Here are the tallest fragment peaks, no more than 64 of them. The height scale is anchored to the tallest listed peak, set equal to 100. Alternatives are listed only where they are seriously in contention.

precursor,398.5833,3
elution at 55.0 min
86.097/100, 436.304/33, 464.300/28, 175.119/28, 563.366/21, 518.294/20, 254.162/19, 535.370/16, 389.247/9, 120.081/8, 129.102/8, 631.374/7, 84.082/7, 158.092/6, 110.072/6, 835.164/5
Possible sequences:
#1 RPPLVIETLR | 99%
Chemical formula: C54H96N16O14; Mass error: -0.9 ppm; Backbone bonds with an ion: 6 of 9; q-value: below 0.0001; Order not fixed by the main ion series: R1-P2, P3-L4, T8-L9
Interpreted peaks:
86.097 → imm L/I
158.092 → y(1)-NH3
175.119 → y(1)
254.162 → b(2)
389.247 → y(3)
436.304 → a(4)
464.300 → b(4)
518.294 → y(4)
535.370 → a(5)
563.366 → b(5)
631.374 → y(5)

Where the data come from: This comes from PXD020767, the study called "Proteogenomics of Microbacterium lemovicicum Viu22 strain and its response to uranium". The biological material was derived from Microbacterium sp. LEw-1055. The sample: strain: Viu22. Proteins were subjected to digestion with trypsin. Instrument of acquisition: Q Exactive HF.